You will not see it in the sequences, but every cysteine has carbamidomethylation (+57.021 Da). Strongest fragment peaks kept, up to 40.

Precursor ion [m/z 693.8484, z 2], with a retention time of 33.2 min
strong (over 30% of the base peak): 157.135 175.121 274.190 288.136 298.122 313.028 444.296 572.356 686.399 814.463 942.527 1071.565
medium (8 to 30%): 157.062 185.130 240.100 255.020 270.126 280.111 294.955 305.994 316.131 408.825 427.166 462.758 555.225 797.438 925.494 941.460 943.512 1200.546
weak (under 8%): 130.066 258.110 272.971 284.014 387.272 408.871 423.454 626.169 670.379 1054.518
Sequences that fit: {"EWEQQNQGLVR": "high, 99%"}
Modifications: none
Elemental formula: C59H91N19O20
Monoisotopic mass: 1385.6688 Da
Explained intensity: 71%
Cleavages seen: 9 of 10
Protein: Armadillo-like helical domain-containing protein 4 (ARMH4, Q86TY3)
Taxon: Homo sapiens
Order taken from the database: E1-W2
Annotation:
- y1+ +R, 175.12
- y2+ +V, 274.19
- y3+ +L, 387.27
- y4+ +G, 444.30
- y5+ +Q, 572.36
- y6+ +N, 686.40
- y7+ +Q, 814.46
- y8+ +Q, 942.53
- y9+ +E, 1071.57
- b2+ +EW, 316.13
- y7-NH3+, 797.44
- y8-NH3+, 925.49
- b2-H2O+, 298.12
- b3-H2O+, 427.17
- b4-H2O+, 555.23
- a2+, 288.14
- internal EQ-H2O, 240.10
- internal EQ, 258.11

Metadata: This one is from Homo sapiens. Ion dissociation was performed by HCD.